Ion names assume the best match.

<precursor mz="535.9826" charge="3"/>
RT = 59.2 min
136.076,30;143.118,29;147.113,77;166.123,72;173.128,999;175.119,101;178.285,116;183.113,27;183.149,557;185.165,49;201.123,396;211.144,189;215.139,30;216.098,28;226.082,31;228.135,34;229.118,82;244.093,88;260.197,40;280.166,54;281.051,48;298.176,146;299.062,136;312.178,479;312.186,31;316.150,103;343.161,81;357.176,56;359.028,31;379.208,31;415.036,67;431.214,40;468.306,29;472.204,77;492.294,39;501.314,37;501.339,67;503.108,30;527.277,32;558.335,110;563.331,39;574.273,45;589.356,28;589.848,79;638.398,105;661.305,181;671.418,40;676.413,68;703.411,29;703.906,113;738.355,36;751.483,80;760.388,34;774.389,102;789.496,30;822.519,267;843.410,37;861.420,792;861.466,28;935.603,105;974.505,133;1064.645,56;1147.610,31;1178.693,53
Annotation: 147.113 = y1 +K, 260.197 = y2 +I, 501.339 = y4 +QL, 638.398 = y5 +H, 751.483 = y6 +L, 822.519 = y7 +A, 935.603 = y8 +I, 468.306 = y8^2, 589.356 = y10^2 +NQ, 703.411 = y12^2 +DI, 201.123 = b2 +SL, 316.150 = b3 +D, 183.113 = b2-18, 173.128 = a2, 343.161 = int. DIN, 379.208 = int. LHQ, 492.294 = int. LHQL
Candidates, best first:
1. SLDINQIALHQLIK, probability 99%
PTMs: none; Calculated mass: 1604.9250 Da; Protein match: Nucleoid-associated protein YejK (yejK, Q8XE68); Neutral mass: 1604.926 Da

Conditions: The biological material was derived from Escherichia coli. Recorded for this sample: run type: fraction series; strain: K12; material: affinity pull-down eluate from cell lysate; genotype: SPA-tagged yacL; treatment: anti-FLAG pull-down, bait YacL; extract: sulfo-SDA crosslinked tryptic peptides, peptide size exclusion fraction; fraction: SEC fraction 09. Proteins were subjected to digestion with trypsin. MS instrument: Orbitrap Fusion Lumos.